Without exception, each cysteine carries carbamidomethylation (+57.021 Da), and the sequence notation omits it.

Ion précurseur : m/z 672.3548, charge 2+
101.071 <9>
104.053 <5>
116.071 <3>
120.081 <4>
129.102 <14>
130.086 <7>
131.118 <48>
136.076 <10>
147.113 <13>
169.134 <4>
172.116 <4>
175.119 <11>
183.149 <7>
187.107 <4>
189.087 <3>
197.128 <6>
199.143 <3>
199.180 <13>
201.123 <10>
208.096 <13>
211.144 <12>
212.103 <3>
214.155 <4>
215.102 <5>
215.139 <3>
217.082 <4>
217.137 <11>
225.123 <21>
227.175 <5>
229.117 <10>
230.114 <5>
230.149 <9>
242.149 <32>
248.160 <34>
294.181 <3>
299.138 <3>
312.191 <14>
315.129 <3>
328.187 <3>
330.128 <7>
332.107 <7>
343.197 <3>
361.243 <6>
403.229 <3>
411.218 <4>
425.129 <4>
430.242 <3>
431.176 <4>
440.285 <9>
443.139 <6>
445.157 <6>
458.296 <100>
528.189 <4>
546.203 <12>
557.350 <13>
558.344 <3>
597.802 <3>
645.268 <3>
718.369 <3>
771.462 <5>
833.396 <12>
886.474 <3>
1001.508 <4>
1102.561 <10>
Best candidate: LQTDDVDVPLTK
Confidence: 99%
Modifications: none; Chemical formula: C58H98N14O22; Backbone bonds with an ion: 7 of 11; Precursor neutral mass: 1342.695 Da; Residues whose order the peaks leave open: L1-Q2, V6-V8
Interpreted peaks: 101.071 -> immonium Q; 129.102 -> y1-H2O; 130.086 -> y1-NH3; 147.113 -> y1; 169.134 -> internal-VP-CO; 183.149 -> internal-PL-CO; 187.107 -> internal-DV-CO; 189.087 -> internal-TD-CO; 197.128 -> internal-VP; 211.144 -> internal-PL; 212.103 -> internal-QT-H2O; 214.155 -> a2; 215.102 -> internal-DV; 215.139 -> internal-LT; 217.082 -> internal-TD; 225.123 -> b2-NH3; 230.114 -> internal-QT; 230.149 -> y2-H2O; 242.149 -> b2; 248.160 -> y2; 294.181 -> internal-PLT-H2O; 312.191 -> internal-PLT; 328.187 -> y6-NH3++; 330.128 -> internal-DDV; 332.107 -> internal-TDD; 343.197 -> b3; 361.243 -> y3; 431.176 -> internal-TDDV; 440.285 -> y4-H2O; 445.157 -> internal-DDVD; 458.296 -> y4; 771.462 -> y7; 1001.508 -> y9; 1102.561 -> y10

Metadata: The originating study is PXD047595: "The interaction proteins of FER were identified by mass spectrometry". Biological source: Arabidopsis thaliana. The protease here was trypsin. Tandem mass spectra were obtained on Q Exactive Plus by means of HCD fragmentation.